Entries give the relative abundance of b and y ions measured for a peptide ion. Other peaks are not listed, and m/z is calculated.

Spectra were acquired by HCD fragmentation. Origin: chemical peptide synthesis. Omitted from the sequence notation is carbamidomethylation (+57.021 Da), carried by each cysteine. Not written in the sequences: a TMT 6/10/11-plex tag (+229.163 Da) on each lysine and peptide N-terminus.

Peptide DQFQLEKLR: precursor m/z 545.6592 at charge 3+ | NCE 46
175.119 579 y1
288.203 80 y2
323.234 80 y3(2+)
345.197 629 b1
387.755 20 y4(2+)
444.297 20 y5(2+)
473.256 999 b2
508.327 20 y6(2+)
581.861 40 y7(2+)
620.324 390 b3
645.461 60 y3
645.890 80 y8(2+)
674.387 30 b7(2+)
748.383 340 b4
774.503 60 y4
861.467 110 b5
887.588 90 y5
990.509 100 b6
1015.646 60 y6
1162.715 50 y7

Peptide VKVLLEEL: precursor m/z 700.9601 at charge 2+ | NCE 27
132.102 20 y1
261.145 20 y2
329.239 50 b1
390.187 20 y3
449.828 200 b4(2+)
503.271 20 y4
506.370 310 b5(2+)
570.891 569 b6(2+)
616.355 10 y5
635.413 999 b7(2+)
686.497 20 b2
785.565 30 b3
898.649 30 b4
1011.733 40 b5
1072.682 40 y7
1140.776 30 b6

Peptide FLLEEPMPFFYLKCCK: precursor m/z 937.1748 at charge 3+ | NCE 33
376.276 100 y1
377.239 420 b1
490.323 420 b2
527.301 120 y4(2+)
536.306 110 y2
583.843 130 y5(2+)
603.407 300 b3
665.375 160 y6(2+)
696.337 250 y3
732.449 350 b4
738.909 130 y7(2+)
812.443 10 y8(2+)
860.970 549 y9(2+)
861.492 999 b5
926.490 50 y10(2+)
958.545 60 b6
975.016 559 y11(2+)
1039.537 130 y12(2+)
1053.595 130 y4
1057.594 80 b13(2+)
1089.585 220 b7
1104.059 100 y13(2+)
1137.609 20 b14(2+)
1160.601 90 y14(2+)
1166.679 70 y5
1217.143 70 y15(2+)
1217.624 90 b15(2+)
1329.742 50 y6
1333.706 20 b9
1476.811 30 y7
1480.775 10 b10
1720.932 10 y9

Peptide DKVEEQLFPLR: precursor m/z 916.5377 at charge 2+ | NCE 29
175.119 230 y1
345.197 110 b1
385.256 160 y3
530.308 20 b5(2+)
532.324 70 y4
594.337 160 b6(2+)
645.408 30 y5
650.879 280 b7(2+)
702.455 60 b2
724.414 310 b8(2+)
744.443 999 y10(2+)
773.467 180 y6
801.523 40 b3
829.482 60 b10(2+)
902.509 150 y7
930.566 130 b4
1059.609 110 b5
1130.620 50 y9
1187.667 50 b6
1300.751 100 b7
1447.820 150 b8
1657.957 70 b10

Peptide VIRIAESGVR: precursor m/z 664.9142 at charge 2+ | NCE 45
175.119 999 y1
274.187 40 y2
329.239 440 b1
418.241 390 y4
442.323 190 b2
528.324 80 b8(2+)
598.424 60 b3
618.321 40 y6
731.405 160 y7
911.588 50 b6
998.620 60 b7
1055.641 60 b8

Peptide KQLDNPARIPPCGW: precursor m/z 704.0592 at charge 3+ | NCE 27
205.097 100 y1
262.119 90 y2
294.218 60 b1(2+)
358.247 90 b2(2+)
414.789 110 b3(2+)
472.302 999 b4(2+)
519.202 50 y4
527.269 30 y9(2+)
529.324 290 b5(2+)
577.850 20 b6(2+)
587.428 20 b1
613.369 40 b7(2+)
616.255 390 y5
691.419 230 b8(2+)
729.339 40 y6
747.961 210 b9(2+)
796.488 30 b10(2+)
925.030 60 b12(2+)
943.598 40 b4
953.540 70 b13(2+)
956.477 20 y8
1053.530 110 y9
1167.573 180 y10
1282.600 40 y11

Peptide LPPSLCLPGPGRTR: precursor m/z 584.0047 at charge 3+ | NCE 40
175.119 539 y1
276.167 70 y2
293.675 90 y5(2+)
322.185 60 y6(2+)
343.254 999 b1
370.712 500 y7(2+)
427.254 70 y8(2+)
432.268 20 y3
440.307 120 b2
507.269 30 y9(2+)
563.811 40 y10(2+)
586.342 90 y5
607.327 60 y11(2+)
624.392 669 b4
643.363 130 y6
655.854 300 y12(2+)
704.380 709 y13(2+)
737.476 500 b5
740.416 739 y7
788.448 30 b13(2+)
853.500 90 y8
897.507 260 b6
1010.591 100 b7
1013.531 70 y9
1126.615 20 y10
1213.647 40 y11
1310.700 40 y12

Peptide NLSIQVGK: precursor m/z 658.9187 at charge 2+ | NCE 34
344.213 999 b1
376.276 260 y1
433.297 949 y2
457.297 609 b2
532.366 470 y3
544.329 599 b3
657.413 280 b4
660.424 400 y4
773.508 160 y5
785.472 300 b5
860.540 270 y6
884.540 160 b6
941.562 40 b7
973.624 120 y7

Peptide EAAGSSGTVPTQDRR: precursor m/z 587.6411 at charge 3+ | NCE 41
166.114 999 y2(2+)
175.119 609 y1
223.627 20 y3(2+)
331.220 490 y2
338.180 30 y5(2+)
359.213 270 b1
386.707 539 y6(2+)
430.250 280 b2
436.241 70 y7(2+)
446.247 10 y3
486.765 20 y8(2+)
501.287 380 b3
515.275 40 y9(2+)
558.308 480 b4
558.791 10 y10(2+)
574.306 20 y4
602.307 10 y11(2+)
630.818 40 y12(2+)
645.341 460 b5
666.337 70 y13(2+)
675.353 40 y5
701.855 160 y14(2+)
732.373 280 b6
772.406 290 y6
789.394 679 b7
793.902 90 b14(2+)
871.474 30 y7
890.442 639 b8
989.510 140 b9
1430.696 60 b13